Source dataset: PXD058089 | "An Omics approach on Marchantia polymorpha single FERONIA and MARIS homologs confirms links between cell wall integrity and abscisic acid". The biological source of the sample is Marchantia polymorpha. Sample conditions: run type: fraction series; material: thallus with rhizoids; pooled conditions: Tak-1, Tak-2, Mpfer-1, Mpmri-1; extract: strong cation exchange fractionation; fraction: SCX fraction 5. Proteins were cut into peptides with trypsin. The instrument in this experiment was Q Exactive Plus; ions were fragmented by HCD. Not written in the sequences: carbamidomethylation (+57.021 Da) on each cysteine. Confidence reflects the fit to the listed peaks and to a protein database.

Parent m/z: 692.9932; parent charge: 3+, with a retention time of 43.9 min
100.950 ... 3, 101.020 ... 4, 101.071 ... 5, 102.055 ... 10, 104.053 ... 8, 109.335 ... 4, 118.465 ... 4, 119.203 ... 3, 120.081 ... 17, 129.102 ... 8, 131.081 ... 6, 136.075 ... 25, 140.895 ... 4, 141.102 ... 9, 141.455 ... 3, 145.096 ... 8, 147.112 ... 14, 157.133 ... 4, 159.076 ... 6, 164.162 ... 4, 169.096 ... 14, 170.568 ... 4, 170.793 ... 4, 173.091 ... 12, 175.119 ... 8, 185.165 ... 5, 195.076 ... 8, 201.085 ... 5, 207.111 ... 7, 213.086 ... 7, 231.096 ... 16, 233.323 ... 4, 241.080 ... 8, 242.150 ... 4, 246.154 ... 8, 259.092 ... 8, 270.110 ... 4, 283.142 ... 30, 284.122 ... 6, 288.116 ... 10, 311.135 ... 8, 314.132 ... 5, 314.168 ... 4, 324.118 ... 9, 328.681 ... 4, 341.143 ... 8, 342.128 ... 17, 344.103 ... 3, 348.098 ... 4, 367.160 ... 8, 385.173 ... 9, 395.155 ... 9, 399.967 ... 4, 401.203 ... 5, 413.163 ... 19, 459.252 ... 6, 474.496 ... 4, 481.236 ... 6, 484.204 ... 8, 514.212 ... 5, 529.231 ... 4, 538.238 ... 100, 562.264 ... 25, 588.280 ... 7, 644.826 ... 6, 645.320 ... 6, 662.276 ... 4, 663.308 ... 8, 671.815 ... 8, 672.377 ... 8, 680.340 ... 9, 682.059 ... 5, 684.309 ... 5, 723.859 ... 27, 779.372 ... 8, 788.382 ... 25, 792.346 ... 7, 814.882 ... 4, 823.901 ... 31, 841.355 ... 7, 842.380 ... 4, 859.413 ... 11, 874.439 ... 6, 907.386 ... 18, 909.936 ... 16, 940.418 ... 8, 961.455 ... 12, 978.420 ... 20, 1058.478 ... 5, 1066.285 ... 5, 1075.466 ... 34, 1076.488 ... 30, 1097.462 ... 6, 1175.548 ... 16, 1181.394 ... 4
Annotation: 101.071 [Q immonium], 102.055 [a1], 129.102 [y1-H2O], 147.112 [y1], 173.091 [y3-NH3^2+], 231.096 [a2], 241.080 [b2-H2O], 259.092 [b2], 288.116 [int(AES)], 342.128 [b3-H2O], 401.203 [int(ESAL)], 413.163 [b4-H2O], 459.252 [y4], 481.236 [y9^2+], 484.204 [b5-H2O], 588.280 [y11^2+], 644.826 [y12^2+], 672.377 [y6], 680.340 [y13^2+], 723.859 [y14^2+], 779.372 [y15-H2O^2+], 788.382 [y15^2+], 814.882 [y16-H2O^2+], 823.901 [y16^2+], 859.413 [y17^2+], 874.439 [y8], 909.936 [y18^2+], 961.455 [y9], 1058.478 [y10-H2O], 1076.488 [y10], 1175.548 [y11]
Candidate: EETAAESALVDSSDGRPSQK (prob. 99%)
Modified residues: none; Molecular formula: C83H137N25O37; Neutral mass: 2075.958 Da; Order not shown by the fragments: S13-D14, G15-R16, P17-Q19